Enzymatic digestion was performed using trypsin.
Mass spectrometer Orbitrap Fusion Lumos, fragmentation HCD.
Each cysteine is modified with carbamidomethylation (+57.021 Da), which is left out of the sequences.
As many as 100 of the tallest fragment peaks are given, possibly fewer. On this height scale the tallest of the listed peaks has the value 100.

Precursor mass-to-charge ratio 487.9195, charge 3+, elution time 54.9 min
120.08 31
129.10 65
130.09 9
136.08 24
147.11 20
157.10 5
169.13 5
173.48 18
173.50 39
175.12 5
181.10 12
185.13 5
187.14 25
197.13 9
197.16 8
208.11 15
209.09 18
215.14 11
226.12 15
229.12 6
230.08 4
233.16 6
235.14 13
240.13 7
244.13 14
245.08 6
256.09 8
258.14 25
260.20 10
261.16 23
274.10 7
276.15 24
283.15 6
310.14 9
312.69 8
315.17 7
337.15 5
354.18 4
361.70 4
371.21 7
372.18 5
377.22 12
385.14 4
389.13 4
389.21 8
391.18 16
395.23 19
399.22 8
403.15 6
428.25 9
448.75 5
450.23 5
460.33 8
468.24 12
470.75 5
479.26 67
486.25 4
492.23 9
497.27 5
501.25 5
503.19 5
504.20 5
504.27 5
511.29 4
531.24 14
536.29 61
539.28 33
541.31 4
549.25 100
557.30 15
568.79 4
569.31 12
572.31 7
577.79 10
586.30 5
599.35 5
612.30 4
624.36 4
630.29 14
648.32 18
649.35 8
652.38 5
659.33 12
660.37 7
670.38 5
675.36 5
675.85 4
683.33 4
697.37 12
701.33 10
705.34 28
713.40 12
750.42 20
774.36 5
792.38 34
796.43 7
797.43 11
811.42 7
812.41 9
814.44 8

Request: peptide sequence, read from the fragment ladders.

Since the precursor at m/z 487.9195 has charge 3+, its neutral mass is 1460.737 Da.

Series: y; read from: C-terminus; start: water plus a proton (19.018):
y1 147.11: +128.09 = K
y2 276.15: +129.04 = E
y3 391.18: +115.03 = D
y4 492.23: +101.05 = T
y5 549.25: +57.02 = G
y6 648.32: +99.07 = V
y7 705.34: +57.02 = G
y8 792.38: +87.04 = S
How far from the last y ion to MH+? 669.36 = a gap that this step does not resolve

b ladder from the N-terminus, baseline proton = 1.007:
b(n) 486.25: +485.24 = a gap that this step does not resolve
b(n) 557.30: +71.05 = A
b(n) 670.38: +113.08 = L/I
b(n) 814.44: +144.06 = a gap that could be G + S

These steps get as far as [485.24]ALSGVGTDEK, leaving the gaps open. L stands for leucine or isoleucine, which have the same mass.

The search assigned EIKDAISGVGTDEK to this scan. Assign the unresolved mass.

EIKD accounts for the 485.24 gap (calc. 485.249).
Calculated mass 1460.736 Da; observed 1460.737 Da.

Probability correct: 99%
Fragment annotation:
- 549.25: y5+
- 129.10: y1-H2O+
- 536.29: b11++
- 792.38: y8+
- 539.28: b5-H2O+
- 705.34: y7+
- 258.14: y2-H2O+
- 276.15: y2+
- 147.11: y1+
- 648.32: y6+
- 391.18: y3+
- 226.12: internal SGV-H2O
- 557.30: b5+
- 244.13: internal SGV
- 531.24: y5-H2O+
- 468.24: b4-H2O+
- 215.14: a2+
- 492.23: y4+
- 130.09: y1-NH3+
- 428.25: internal IKDA
- 814.44: b8+
- 256.09: internal GTD-H2O
- 796.43: b8-H2O+
- 315.17: internal KDA
- 274.10: internal GTD
- 403.15: internal GTDE
- 670.38: b6+
- 774.36: y8-H2O+
- 652.38: b6-H2O+
- 486.25: b4+